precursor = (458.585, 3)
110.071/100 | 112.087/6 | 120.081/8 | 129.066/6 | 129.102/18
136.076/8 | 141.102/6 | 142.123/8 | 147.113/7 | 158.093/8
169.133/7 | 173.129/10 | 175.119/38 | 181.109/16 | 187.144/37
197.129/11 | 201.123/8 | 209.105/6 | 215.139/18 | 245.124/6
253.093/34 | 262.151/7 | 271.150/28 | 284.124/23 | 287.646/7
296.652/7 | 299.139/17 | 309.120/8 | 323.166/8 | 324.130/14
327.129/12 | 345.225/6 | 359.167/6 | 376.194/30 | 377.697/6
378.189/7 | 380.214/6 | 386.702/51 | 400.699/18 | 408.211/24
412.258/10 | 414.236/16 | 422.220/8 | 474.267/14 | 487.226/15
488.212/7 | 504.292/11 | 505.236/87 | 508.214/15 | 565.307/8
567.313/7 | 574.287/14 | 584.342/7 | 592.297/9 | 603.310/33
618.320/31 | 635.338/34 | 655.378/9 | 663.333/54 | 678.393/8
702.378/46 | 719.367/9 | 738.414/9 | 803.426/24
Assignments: y1 +R (175.119) | y2 +S (262.151) | y3 +N (376.194) | y4 +E (505.236) | y5 +I (618.320) | y6 +T (719.367) | b3 +DK(cam)I (414.236) | b5 +LG (584.342) | b6 +A (655.378) | y1-NH3 (158.093) | y2-NH3 (245.124) | y3-NH3 (359.167) | y4-H2O (487.226) | y4-NH3 (488.212) | y7-H2O²⁺ (386.702) | b2-NH3 (284.124) | b5-NH3 (567.313) | b7-H2O (738.414) | R-NH3 immonium (112.087)
Assignment: DK(cam)ILGATIENSR
Assignment confidence: toss-up
Not ruled out: (cam)-DKILGATIENSR (long shot)
The peaks do not settle the modification site.

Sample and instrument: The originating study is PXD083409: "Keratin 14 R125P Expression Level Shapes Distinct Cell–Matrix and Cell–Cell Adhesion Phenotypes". The sample analysed here came from Homo sapiens. Recorded for this sample: material: integrin adhesion complexes from keratinocytes; time: 72 h culture; extract: DTBP-crosslinked integrin adhesion complex isolation, in-gel trypsin digestion. The proteins underwent trypsin digestion. Tandem mass spectra were obtained on Q Exactive HF.